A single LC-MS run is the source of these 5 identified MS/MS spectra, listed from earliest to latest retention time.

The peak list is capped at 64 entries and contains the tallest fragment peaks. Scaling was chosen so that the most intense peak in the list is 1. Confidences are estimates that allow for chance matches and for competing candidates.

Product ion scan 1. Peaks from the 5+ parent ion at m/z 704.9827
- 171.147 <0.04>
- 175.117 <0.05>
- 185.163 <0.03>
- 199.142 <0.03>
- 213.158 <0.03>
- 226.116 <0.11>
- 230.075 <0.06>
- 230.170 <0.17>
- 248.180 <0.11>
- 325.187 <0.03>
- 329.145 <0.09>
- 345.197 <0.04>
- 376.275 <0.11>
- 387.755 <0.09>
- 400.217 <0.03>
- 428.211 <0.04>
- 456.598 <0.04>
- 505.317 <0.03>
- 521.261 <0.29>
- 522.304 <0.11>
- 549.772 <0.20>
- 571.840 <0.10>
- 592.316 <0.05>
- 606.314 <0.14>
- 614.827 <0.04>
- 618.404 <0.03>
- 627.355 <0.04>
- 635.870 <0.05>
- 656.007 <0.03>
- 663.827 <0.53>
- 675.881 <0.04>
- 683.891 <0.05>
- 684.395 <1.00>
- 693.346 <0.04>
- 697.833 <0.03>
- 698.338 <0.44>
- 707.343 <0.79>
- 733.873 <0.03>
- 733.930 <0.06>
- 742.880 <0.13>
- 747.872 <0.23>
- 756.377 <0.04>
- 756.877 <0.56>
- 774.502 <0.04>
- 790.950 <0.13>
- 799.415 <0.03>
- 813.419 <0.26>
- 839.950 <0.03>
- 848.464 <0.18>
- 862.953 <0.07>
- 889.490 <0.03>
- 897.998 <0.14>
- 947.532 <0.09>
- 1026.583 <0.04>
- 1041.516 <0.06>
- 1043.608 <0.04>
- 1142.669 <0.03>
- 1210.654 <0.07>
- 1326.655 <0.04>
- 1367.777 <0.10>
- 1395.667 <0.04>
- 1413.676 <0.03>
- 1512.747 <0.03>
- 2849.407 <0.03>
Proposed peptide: (tmt)-DRPQEADGIDSVIVVDNVPQVGPDRLEK(tmt) with an M+2 precursor 99%
Source protein: Eukaryotic translation initiation factor 3 subunit B (EIF3B, P55884)
Order not shown by the fragments: R2-D7, G22-D24
Fragment annotation:
- 171.147 <0.04> [int(VV-CO)]
- 175.117 <0.05> [?]
- 185.163 <0.03> [int(VI-CO)]
- 199.142 <0.03> [int(VV)]
- 213.158 <0.03> [int(VI)]
- 226.116 <0.11> [int(PQ)]
- 230.075 <0.06> [int(DN)]
- 230.170 <0.17> [whole tag]
- 248.180 <0.11> [?]
- 325.187 <0.03> [int(VPQ)]
- 329.145 <0.09> [int(QEA)]
- 345.197 <0.04> [b1]
- 376.275 <0.11> [y1]
- 387.755 <0.09> [y4^2]
- 400.217 <0.03> [?]
- 428.211 <0.04> [int(VVDN)]
- 456.598 <0.04> [y10^3]
- 505.317 <0.03> [y2]
- 521.261 <0.29> [b7^2]
- 522.304 <0.11> [y7^2]
- 549.772 <0.20> [b8^2]
- 571.840 <0.10> [y8^2]
- 592.316 <0.05> [?]
- 606.314 <0.14> [b9^2]
- 614.827 <0.04> [?]
- 618.404 <0.03> [y3]
- 627.355 <0.04> [y9-NH3^2]
- 635.870 <0.05> [y9^2]
- 656.007 <0.03> [?]
- 663.827 <0.53> [b10^2]
- 675.881 <0.04> [y10-NH3^2]
- 683.891 <0.05> [?]
- 684.395 <1.00> [y10^2]
- 693.346 <0.04> [?]
- 697.833 <0.03> [?]
- 698.338 <0.44> [b11-H2O^2]
- 707.343 <0.79> [b11^2]
- 733.873 <0.03> [?]
- 733.930 <0.06> [y11^2]
- 742.880 <0.13> [?]
- 747.872 <0.23> [b12-H2O^2]
- 756.377 <0.04> [?]
- 756.877 <0.56> [b12^2]
- 774.502 <0.04> [y4]
- 790.950 <0.13> [y12^2]
- 799.415 <0.03> [?]
- 813.419 <0.26> [b13^2]
- 839.950 <0.03> [y13-NH3^2]
- 848.464 <0.18> [y13^2]
- 862.953 <0.07> [b14^2]
- 889.490 <0.03> [y14-NH3^2]
- 897.998 <0.14> [y14^2]
- 947.532 <0.09> [y15^2]
- 1026.583 <0.04> [y7-NH3]
- 1041.516 <0.06> [b7]
- 1043.608 <0.04> [y7]
- 1142.669 <0.03> [y8]
- 1210.654 <0.07> [?]
- 1326.655 <0.04> [b10]
- 1367.777 <0.10> [y10]
- 1395.667 <0.04> [b11-H2O]
- 1413.676 <0.03> [b11]
- 1512.747 <0.03> [b12]
- 2849.407 <0.03> [?]

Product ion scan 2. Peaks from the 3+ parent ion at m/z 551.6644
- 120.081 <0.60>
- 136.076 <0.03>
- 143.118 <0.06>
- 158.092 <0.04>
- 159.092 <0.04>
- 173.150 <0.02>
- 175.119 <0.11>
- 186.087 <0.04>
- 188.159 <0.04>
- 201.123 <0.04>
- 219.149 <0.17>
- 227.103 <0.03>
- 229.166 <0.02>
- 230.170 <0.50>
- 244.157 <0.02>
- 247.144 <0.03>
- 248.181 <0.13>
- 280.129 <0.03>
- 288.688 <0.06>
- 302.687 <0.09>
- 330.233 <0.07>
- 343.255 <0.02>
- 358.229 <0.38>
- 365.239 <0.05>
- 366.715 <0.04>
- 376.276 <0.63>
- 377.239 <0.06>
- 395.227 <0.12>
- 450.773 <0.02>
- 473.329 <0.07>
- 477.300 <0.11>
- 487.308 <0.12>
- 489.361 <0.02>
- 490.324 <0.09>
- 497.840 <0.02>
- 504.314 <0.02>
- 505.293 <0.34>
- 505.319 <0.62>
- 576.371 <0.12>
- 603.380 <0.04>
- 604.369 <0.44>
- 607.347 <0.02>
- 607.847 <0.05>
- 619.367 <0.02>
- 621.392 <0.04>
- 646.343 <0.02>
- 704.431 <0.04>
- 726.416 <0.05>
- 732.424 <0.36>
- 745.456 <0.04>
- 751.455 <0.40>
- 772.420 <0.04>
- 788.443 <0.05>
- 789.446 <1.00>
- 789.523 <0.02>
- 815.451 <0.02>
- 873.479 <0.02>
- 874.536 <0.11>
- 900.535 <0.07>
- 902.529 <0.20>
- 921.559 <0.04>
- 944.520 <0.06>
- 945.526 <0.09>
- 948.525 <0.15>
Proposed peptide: (tmt)-QFVQGIFVEK(tmt) 99%
Order not shown by the fragments: F7-V8
Fragment annotation:
- 120.081 <0.60> [F immonium]
- 136.076 <0.03> [?]
- 143.118 <0.06> [?]
- 158.092 <0.04> [int(QG-CO)]
- 159.092 <0.04> [?]
- 173.150 <0.02> [?]
- 175.119 <0.11> [?]
- 186.087 <0.04> [int(QG)]
- 188.159 <0.04> [?]
- 201.123 <0.04> [?]
- 219.149 <0.17> [int(FV-CO)]
- 227.103 <0.03> [?]
- 229.166 <0.02> [?]
- 230.170 <0.50> [whole tag]
- 244.157 <0.02> [y2-H2O^2]
- 247.144 <0.03> [int(FV)]
- 248.181 <0.13> [?]
- 280.129 <0.03> [?]
- 288.688 <0.06> [?]
- 302.687 <0.09> [?]
- 330.233 <0.07> [a1]
- 343.255 <0.02> [?]
- 358.229 <0.38> [b1]
- 365.239 <0.05> [?]
- 366.715 <0.04> [?]
- 376.276 <0.63> [y1]
- 377.239 <0.06> [?]
- 395.227 <0.12> [?]
- 450.773 <0.02> [?]
- 473.329 <0.07> [?]
- 477.300 <0.11> [a2]
- 487.308 <0.12> [y2-H2O]
- 489.361 <0.02> [?]
- 490.324 <0.09> [?]
- 497.840 <0.02> [?]
- 504.314 <0.02> [?]
- 505.293 <0.34> [b2]
- 505.319 <0.62> [y2]
- 576.371 <0.12> [a3]
- 603.380 <0.04> [?]
- 604.369 <0.44> [b3]
- 607.347 <0.02> [?]
- 607.847 <0.05> [?]
- 619.367 <0.02> [?]
- 621.392 <0.04> [?]
- 646.343 <0.02> [?]
- 704.431 <0.04> [a4]
- 726.416 <0.05> [?]
- 732.424 <0.36> [b4]
- 745.456 <0.04> [?]
- 751.455 <0.40> [y4]
- 772.420 <0.04> [b5-NH3]
- 788.443 <0.05> [?]
- 789.446 <1.00> [b5]
- 789.523 <0.02> [?]
- 815.451 <0.02> [?]
- 873.479 <0.02> [?]
- 874.536 <0.11> [a6]
- 900.535 <0.07> [?]
- 902.529 <0.20> [b6]
- 921.559 <0.04> [y6]
- 944.520 <0.06> [?]
- 945.526 <0.09> [?]
- 948.525 <0.15> [?]

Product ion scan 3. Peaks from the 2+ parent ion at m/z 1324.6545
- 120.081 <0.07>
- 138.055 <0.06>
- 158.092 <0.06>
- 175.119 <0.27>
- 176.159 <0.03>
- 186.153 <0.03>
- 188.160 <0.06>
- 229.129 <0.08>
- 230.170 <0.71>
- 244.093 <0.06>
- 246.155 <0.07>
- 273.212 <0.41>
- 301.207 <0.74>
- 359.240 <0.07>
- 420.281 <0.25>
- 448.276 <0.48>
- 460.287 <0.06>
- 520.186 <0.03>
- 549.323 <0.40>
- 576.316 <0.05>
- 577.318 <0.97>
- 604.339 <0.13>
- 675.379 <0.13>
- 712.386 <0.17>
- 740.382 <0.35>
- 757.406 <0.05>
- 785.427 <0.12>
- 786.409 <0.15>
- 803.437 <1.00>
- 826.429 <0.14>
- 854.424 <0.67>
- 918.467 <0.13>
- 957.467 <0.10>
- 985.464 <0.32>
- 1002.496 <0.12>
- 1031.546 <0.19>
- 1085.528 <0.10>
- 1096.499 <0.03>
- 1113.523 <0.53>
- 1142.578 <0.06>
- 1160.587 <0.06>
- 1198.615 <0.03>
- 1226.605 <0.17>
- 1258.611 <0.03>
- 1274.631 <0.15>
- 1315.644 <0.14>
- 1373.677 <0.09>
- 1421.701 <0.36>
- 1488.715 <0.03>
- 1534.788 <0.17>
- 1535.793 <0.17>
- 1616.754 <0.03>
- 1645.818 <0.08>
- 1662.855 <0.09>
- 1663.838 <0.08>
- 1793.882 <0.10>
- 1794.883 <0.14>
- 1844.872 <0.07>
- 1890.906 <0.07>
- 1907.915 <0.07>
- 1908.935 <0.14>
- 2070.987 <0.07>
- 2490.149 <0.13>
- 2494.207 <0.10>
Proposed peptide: (tmt)-AFEYNMQIFNELDQAGSTLAR with an M+1 precursor 99%
Source protein: Heme oxygenase 2 (HMOX2, P30519)
Order not shown by the fragments: G16-S17
Fragment annotation:
- 120.081 <0.07> [F immonium]
- 138.055 <0.06> [?]
- 158.092 <0.06> [y1-NH3]
- 175.119 <0.27> [y1]
- 176.159 <0.03> [?]
- 186.153 <0.03> [?]
- 188.160 <0.06> [?]
- 229.129 <0.08> [y2-NH3]
- 230.170 <0.71> [whole tag]
- 244.093 <0.06> [int(NE)]
- 246.155 <0.07> [y2]
- 273.212 <0.41> [a1]
- 301.207 <0.74> [b1]
- 359.240 <0.07> [y3]
- 420.281 <0.25> [a2]
- 448.276 <0.48> [b2]
- 460.287 <0.06> [y4]
- 520.186 <0.03> [?]
- 549.323 <0.40> [a3]
- 576.316 <0.05> [?]
- 577.318 <0.97> [b3]
- 604.339 <0.13> [y6]
- 675.379 <0.13> [y7]
- 712.386 <0.17> [a4]
- 740.382 <0.35> [b4]
- 757.406 <0.05> [?]
- 785.427 <0.12> [y8-H2O]
- 786.409 <0.15> [y8-NH3]
- 803.437 <1.00> [y8]
- 826.429 <0.14> [a5]
- 854.424 <0.67> [b5]
- 918.467 <0.13> [y9]
- 957.467 <0.10> [a6]
- 985.464 <0.32> [b6]
- 1002.496 <0.12> [?]
- 1031.546 <0.19> [y10]
- 1085.528 <0.10> [a7]
- 1096.499 <0.03> [b7-NH3]
- 1113.523 <0.53> [b7]
- 1142.578 <0.06> [y11-H2O]
- 1160.587 <0.06> [y11]
- 1198.615 <0.03> [a8]
- 1226.605 <0.17> [b8]
- 1258.611 <0.03> [?]
- 1274.631 <0.15> [y12]
- 1315.644 <0.14> [parent-NH3^2]
- 1373.677 <0.09> [b9]
- 1421.701 <0.36> [y13]
- 1488.715 <0.03> [?]
- 1534.788 <0.17> [y14]
- 1535.793 <0.17> [y14 iso1]
- 1616.754 <0.03> [b11]
- 1645.818 <0.08> [y15-NH3]
- 1662.855 <0.09> [y15]
- 1663.838 <0.08> [?]
- 1793.882 <0.10> [y16]
- 1794.883 <0.14> [y16 iso1]
- 1844.872 <0.07> [b13]
- 1890.906 <0.07> [y17-NH3]
- 1907.915 <0.07> [y17]
- 1908.935 <0.14> [?]
- 2070.987 <0.07> [y18]
- 2490.149 <0.13> [?]
- 2494.207 <0.10> [?]

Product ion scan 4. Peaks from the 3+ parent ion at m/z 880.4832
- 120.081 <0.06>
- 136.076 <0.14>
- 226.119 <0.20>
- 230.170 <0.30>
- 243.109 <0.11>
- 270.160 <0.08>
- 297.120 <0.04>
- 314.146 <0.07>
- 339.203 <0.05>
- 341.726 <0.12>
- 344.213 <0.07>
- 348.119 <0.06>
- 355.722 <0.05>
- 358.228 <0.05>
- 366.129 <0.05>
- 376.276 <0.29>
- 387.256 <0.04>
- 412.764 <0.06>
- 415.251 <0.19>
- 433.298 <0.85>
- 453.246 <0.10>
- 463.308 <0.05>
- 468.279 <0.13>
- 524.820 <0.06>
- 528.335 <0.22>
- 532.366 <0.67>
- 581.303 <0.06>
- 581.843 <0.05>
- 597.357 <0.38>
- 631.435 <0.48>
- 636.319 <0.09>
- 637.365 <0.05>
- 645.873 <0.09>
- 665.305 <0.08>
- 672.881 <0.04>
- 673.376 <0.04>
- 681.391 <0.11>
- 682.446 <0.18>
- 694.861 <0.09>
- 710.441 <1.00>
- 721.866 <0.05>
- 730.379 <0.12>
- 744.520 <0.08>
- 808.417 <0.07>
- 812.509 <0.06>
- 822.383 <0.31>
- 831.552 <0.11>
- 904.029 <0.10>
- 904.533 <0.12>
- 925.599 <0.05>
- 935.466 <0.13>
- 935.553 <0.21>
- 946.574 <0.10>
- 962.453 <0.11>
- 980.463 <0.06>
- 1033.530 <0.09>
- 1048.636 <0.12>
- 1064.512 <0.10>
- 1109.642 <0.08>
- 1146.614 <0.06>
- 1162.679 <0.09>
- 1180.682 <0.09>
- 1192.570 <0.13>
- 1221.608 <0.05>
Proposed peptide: (tmt)-NAIS(ph)LPQLNQAAYDSLVVGK(tmt) 90%
Source protein: Cdc42 effector protein 1 (CDC42EP1, Q00587)
Order not shown by the fragments: S4-L5, P6-Q7, N9-A11
Fragment annotation:
- 120.081 <0.06> [?]
- 136.076 <0.14> [Y immonium]
- 226.119 <0.20> [int(PQ)]
- 230.170 <0.30> [whole tag]
- 243.109 <0.11> [int(NQ)]
- 270.160 <0.08> [?]
- 297.120 <0.04> [?]
- 314.146 <0.07> [int(NQA)]
- 339.203 <0.05> [int(LPQ)]
- 341.726 <0.12> [?]
- 344.213 <0.07> [b1]
- 348.119 <0.06> [int(YDS-H2O)]
- 355.722 <0.05> [?]
- 358.228 <0.05> [?]
- 366.129 <0.05> [int(YDS)]
- 376.276 <0.29> [y1]
- 387.256 <0.04> [a2]
- 412.764 <0.06> [?]
- 415.251 <0.19> [b2]
- 433.298 <0.85> [y2]
- 453.246 <0.10> [int(PQLN)]
- 463.308 <0.05> [?]
- 468.279 <0.13> [?]
- 524.820 <0.06> [?]
- 528.335 <0.22> [b3]
- 532.366 <0.67> [y3]
- 581.303 <0.06> [int(PQLNQ)]
- 581.843 <0.05> [y9-H2O^2]
- 597.357 <0.38> [b4-H3PO4]
- 631.435 <0.48> [y4]
- 636.319 <0.09> [?]
- 637.365 <0.05> [?]
- 645.873 <0.09> [?]
- 665.305 <0.08> [?]
- 672.881 <0.04> [?]
- 673.376 <0.04> [?]
- 681.391 <0.11> [y11-H2O^2]
- 682.446 <0.18> [?]
- 694.861 <0.09> [?]
- 710.441 <1.00> [b5-H3PO4]
- 721.866 <0.05> [?]
- 730.379 <0.12> [?]
- 744.520 <0.08> [y5]
- 808.417 <0.07> [b5]
- 812.509 <0.06> [?]
- 822.383 <0.31> [?]
- 831.552 <0.11> [y6]
- 904.029 <0.10> [?]
- 904.533 <0.12> [?]
- 925.599 <0.05> [?]
- 935.466 <0.13> [?]
- 935.553 <0.21> [b7-H3PO4]
- 946.574 <0.10> [y7]
- 962.453 <0.11> [?]
- 980.463 <0.06> [?]
- 1033.530 <0.09> [b7]
- 1048.636 <0.12> [b8-H3PO4]
- 1064.512 <0.10> [?]
- 1109.642 <0.08> [y8]
- 1146.614 <0.06> [b8]
- 1162.679 <0.09> [b9-H3PO4]
- 1180.682 <0.09> [y9]
- 1192.570 <0.13> [?]
- 1221.608 <0.05> [?]

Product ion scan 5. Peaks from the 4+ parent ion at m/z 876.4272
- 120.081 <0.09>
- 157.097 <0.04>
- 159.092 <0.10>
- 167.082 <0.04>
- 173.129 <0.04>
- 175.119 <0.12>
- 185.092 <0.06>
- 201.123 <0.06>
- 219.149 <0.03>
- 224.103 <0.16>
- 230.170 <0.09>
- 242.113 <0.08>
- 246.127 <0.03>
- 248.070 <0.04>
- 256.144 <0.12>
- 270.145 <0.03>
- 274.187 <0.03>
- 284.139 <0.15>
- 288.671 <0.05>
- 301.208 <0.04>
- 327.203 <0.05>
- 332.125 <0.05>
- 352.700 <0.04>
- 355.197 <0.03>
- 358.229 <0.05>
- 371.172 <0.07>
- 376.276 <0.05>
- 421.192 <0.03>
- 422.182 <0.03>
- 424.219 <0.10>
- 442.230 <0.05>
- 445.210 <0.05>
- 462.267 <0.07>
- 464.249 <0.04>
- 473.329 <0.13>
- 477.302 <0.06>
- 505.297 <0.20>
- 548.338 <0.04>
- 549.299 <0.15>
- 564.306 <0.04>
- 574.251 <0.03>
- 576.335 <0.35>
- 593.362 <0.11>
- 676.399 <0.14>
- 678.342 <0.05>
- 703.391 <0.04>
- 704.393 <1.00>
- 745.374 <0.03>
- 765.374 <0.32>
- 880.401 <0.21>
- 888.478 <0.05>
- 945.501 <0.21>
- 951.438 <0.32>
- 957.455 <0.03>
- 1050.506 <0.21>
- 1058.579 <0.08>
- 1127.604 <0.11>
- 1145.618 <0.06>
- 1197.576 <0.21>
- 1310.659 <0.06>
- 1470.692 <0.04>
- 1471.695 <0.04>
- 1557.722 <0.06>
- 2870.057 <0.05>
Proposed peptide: (tmt)-AGFAQPSGLSLASEDPWSC(cam)LFVADSESSTVR with an M+2 precursor 99%
Source protein: NHL repeat-containing protein 2 (NHLRC2, Q8NBF2)
Order not shown by the fragments: P6-S7, L11-W17, S28-T29
Fragment annotation:
- 120.081 <0.09> [F immonium]
- 157.097 <0.04> [int(PS-CO)]
- 159.092 <0.10> [W immonium]
- 167.082 <0.04> [int(PS-H2O)]
- 173.129 <0.04> [int(LS-CO)]
- 175.119 <0.12> [y1]
- 185.092 <0.06> [int(PS)]
- 201.123 <0.06> [int(LS)]
- 219.149 <0.03> [?]
- 224.103 <0.16> [int(PSG-H2O)]
- 230.170 <0.09> [whole tag]
- 242.113 <0.08> [int(PSG)]
- 246.127 <0.03> [?]
- 248.070 <0.04> [int(SC(cam))]
- 256.144 <0.12> [int(PW-CO)]
- 270.145 <0.03> [?]
- 274.187 <0.03> [y2]
- 284.139 <0.15> [int(PW)]
- 288.671 <0.05> [?]
- 301.208 <0.04> [b1]
- 327.203 <0.05> [?]
- 332.125 <0.05> [?]
- 352.700 <0.04> [?]
- 355.197 <0.03> [int(PSGL)]
- 358.229 <0.05> [b2]
- 371.172 <0.07> [int(PWS)]
- 376.276 <0.05> [?]
- 421.192 <0.03> [int(C(cam)LF)]
- 422.182 <0.03> [?]
- 424.219 <0.10> [?]
- 442.230 <0.05> [int(PSGLS)]
- 445.210 <0.05> [?]
- 462.267 <0.07> [y4]
- 464.249 <0.04> [?]
- 473.329 <0.13> [?]
- 477.302 <0.06> [a3]
- 505.297 <0.20> [b3]
- 548.338 <0.04> [a4]
- 549.299 <0.15> [y5]
- 564.306 <0.04> [?]
- 574.251 <0.03> [?]
- 576.335 <0.35> [b4]
- 593.362 <0.11> [?]
- 676.399 <0.14> [a5]
- 678.342 <0.05> [y6]
- 703.391 <0.04> [?]
- 704.393 <1.00> [b5]
- 745.374 <0.03> [?]
- 765.374 <0.32> [y7]
- 880.401 <0.21> [y8]
- 888.478 <0.05> [b7]
- 945.501 <0.21> [b8]
- 951.438 <0.32> [y9]
- 957.455 <0.03> [?]
- 1050.506 <0.21> [y10]
- 1058.579 <0.08> [b9]
- 1127.604 <0.11> [b10-H2O]
- 1145.618 <0.06> [b10]
- 1197.576 <0.21> [y11]
- 1310.659 <0.06> [y12]
- 1470.692 <0.04> [y13]
- 1471.695 <0.04> [y13 iso1]
- 1557.722 <0.06> [y14]
- 2870.057 <0.05> [?]

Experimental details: In terms of species, the sample is from Homo sapiens. Recorded for this sample: material: lung tissue; clinical group: never-smoker lung adenocarcinoma without EGFR or ALK alteration; extract: tryptic peptides, high-pH reversed-phase fraction, global proteome; fraction: 19. Digestion of the proteins employed trypsin. Fragment spectra were generated by HCD and measured on Q Exactive.